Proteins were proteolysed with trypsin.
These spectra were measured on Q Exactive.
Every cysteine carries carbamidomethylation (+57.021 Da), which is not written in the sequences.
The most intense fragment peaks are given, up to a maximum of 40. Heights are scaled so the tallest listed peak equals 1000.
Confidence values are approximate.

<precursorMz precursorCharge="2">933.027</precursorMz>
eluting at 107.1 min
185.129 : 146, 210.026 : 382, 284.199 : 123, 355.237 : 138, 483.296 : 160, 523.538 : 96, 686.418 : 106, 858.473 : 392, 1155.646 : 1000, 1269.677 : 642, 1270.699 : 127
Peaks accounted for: 686.418: y7 | 858.473: y9 +GD | 1155.646: y12 +PTV | 1269.677: y13 +N | 185.129: b2 +IA | 284.199: b3 +V | 355.237: b4 +A | 483.296: b5 +Q
Leading candidate: IAVAQLNPTVGDIAGNLAK
Chance of being right: 90%
Other candidates: none
Mods: none | Intensity explained: 82% | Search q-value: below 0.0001